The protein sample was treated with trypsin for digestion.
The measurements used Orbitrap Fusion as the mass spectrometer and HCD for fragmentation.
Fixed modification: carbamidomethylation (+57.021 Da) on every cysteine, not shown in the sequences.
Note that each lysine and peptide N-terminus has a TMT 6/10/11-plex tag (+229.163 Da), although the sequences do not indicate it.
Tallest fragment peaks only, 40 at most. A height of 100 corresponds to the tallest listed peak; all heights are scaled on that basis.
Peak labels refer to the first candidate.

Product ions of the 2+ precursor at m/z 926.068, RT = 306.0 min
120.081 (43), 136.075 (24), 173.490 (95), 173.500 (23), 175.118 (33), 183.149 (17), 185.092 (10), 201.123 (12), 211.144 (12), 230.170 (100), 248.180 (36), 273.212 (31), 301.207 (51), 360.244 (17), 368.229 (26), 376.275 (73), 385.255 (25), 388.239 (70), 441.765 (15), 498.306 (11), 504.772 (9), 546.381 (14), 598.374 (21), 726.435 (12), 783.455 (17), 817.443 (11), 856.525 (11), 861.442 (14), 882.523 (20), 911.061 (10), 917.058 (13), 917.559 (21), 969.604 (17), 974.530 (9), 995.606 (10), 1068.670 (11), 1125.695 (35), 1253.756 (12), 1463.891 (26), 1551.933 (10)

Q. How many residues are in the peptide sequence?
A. 16 amino acid residues.

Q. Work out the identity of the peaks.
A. {"y1 +R": 175.118, "y3 +PL": 385.255, "y8": 856.525, "y9 +L": 969.604, "y10 +V": 1068.670, "y11 +G": 1125.695, "y12 +Q": 1253.756, "y14 +PL": 1463.891, "b1 +A": 301.207, "b2 +S": 388.239, "b4 +PL": 598.374, "b5 +Q": 726.435, "b6 +G": 783.455, "b7 +V": 882.523, "b8 +L": 995.606, "y3-NH3": 368.229, "a1": 273.212, "a2": 360.244, "precursor-H2O²⁺": 917.058, "precursor-NH3²⁺": 917.559, "internal PL-CO": 183.149, "internal SP": 185.092, "internal LS": 201.123, "internal PL": 211.144, "tag ion": 230.170}

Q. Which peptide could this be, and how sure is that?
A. ASPLQGVLSSLLAPLR
Confidence: very strong

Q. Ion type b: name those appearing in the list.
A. b1, b2, b4, b5, b6, b7 and b8.

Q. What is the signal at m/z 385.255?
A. m/z 385.255 is y3: the last 3 residues (PLR), charge 1+.

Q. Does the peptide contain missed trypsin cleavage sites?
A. Zero missed sites.

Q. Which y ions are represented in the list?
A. y1, y3, y8, y9, y10, y11, y12 and y14.